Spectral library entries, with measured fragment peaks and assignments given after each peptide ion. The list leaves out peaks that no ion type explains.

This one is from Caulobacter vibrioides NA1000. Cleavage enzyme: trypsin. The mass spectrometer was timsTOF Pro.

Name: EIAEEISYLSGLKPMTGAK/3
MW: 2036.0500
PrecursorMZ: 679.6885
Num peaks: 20
215.141 199 a2
330.130 668 int AEE
443.214 127 b4
493.228 110 int EISY
495.269 110 y10^2
551.817 105 y11^2
554.238 106 b5-H2O
586.295 228 y6-H2O
604.311 999 y6
676.875 341 y13^2
732.415 302 y7
733.404 173 y14^2
797.940 208 y15^2
853.454 233 y16-H2O^2
862.450 523 y16^2
902.510 297 y9
1102.627 198 y11
1576.843 232 y15-H2O
1723.892 580 y16
1794.938 750 y17
Probability: 99%

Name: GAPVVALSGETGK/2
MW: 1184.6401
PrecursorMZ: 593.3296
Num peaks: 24
226.121 27 b3
268.166 32 int APV
274.106 39 int SGE
296.197 76 int PVV
305.181 67 y3
325.185 222 b4
396.260 78 a5
424.256 132 b5
434.229 52 y4
467.295 33 a6
491.245 200 y5
495.286 29 b6
529.300 235 y11^2
567.348 28 int PVVALS
578.278 498 y6
608.376 54 b7
691.361 623 y7
695.417 38 b8
744.381 45 y8-H2O
762.399 999 y8
843.458 37 y9-H2O
861.469 967 y9
960.537 165 y10
1057.582 61 y11
Probability: 99%

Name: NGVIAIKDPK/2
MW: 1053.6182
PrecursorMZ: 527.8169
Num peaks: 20
227.137 51 y2-NH3
244.128 38 int KD
244.165 515 y2
271.143 292 b3
341.220 41 int GVIA
357.212 113 int IKD
359.192 78 y3
384.225 263 b4
426.311 37 int IAIK
438.236 114 b5-NH3
455.260 95 b5
470.790 36 y9^2
487.291 51 y4
551.326 33 b6-NH3
568.349 50 b6
600.373 167 y5
671.408 630 y6
784.491 999 y7
793.454 135 b8-H2O
811.470 738 b8
Probability: 99%

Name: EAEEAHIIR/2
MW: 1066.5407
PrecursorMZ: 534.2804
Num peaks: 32
231.097 32 int EE-CO
241.081 27 int EE-H2O
259.091 40 int EE
271.174 66 y2-NH3
288.204 243 y2
305.194 49 y5^2
312.119 154 b3-H2O
322.187 77 int AHI
330.130 147 b3
360.709 41 y6-H2O^2
369.718 83 y6^2
401.287 453 y3
431.178 27 a4
441.161 87 b4-H2O
451.231 40 int EAHI
459.171 28 b4
512.205 23 b5-H2O
521.314 102 y4-NH3
538.346 999 y4
592.357 48 y5-NH3
609.383 854 y5
639.278 43 a6
649.259 114 b6-H2O
667.272 84 b6
720.413 27 y6-H2O
721.397 57 y6-NH3
738.425 711 y6
762.338 62 b7-H2O
849.458 245 y7-H2O
867.466 693 y7
938.506 483 y8
1067.554 532 precursor
Probability: 99%

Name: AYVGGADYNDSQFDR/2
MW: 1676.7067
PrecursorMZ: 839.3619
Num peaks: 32
207.113 141 a2
235.110 284 b2
285.156 51 int VGGA
290.149 105 y2
301.112 89 int GGAD
316.166 46 b3-H2O
334.175 109 b3
363.200 62 a4
391.195 79 b4
420.183 87 y3-NH3
437.217 121 y3
519.256 273 b6
565.268 105 y4
616.264 79 b7-H2O
634.275 85 b7
652.305 254 y5
672.779 83 y12^2
673.285 122 y12^2+i
713.303 45 y13-H2O^2
767.330 158 y6
797.339 123 b8
803.847 220 y14^2
864.335 37 y7-NH3
881.375 460 y7
1026.412 47 b10
1044.447 220 y8
1159.467 456 y9
1230.494 198 y10
1287.527 204 y11
1344.550 194 y12
1345.563 223 y12+i
1443.611 999 y13
Probability: 99%